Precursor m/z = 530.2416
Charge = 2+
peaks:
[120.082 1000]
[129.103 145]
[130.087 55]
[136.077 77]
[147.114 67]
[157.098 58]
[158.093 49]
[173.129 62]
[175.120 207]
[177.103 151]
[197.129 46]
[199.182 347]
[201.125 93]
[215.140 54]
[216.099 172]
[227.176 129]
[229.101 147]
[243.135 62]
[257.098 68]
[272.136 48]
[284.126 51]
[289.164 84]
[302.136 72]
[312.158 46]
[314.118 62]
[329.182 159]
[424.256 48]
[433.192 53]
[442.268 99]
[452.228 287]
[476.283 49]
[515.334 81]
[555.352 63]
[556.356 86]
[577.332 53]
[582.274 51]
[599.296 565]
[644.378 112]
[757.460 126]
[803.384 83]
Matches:
- C[Pyro-carbamidomethyl]LGFFYNR, probability 0.75
Matched peaks: 120.08 (Imm-F), 136.08 (Imm-Y), 158.09 (y1-NH3), 175.12 (y1), 229.10 (a2), 257.10 (b2), 272.14 (y2-NH3), 289.16 (y2), 314.12 (b3), 452.23 (y3), 582.27 (y4-NH3), 599.30 (y4), 803.38 (y6)

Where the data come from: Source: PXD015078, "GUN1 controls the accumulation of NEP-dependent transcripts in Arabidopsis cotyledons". The sample was taken from Arabidopsis thaliana. Recorded for this sample: strain: Col-0; genotype: wild type; material: seedlings (cotyledons); treatment: lincomycin; time: 6 days after sowing; extract: soluble protein fraction. Digestion: trypsin. Which instrument? Q Exactive.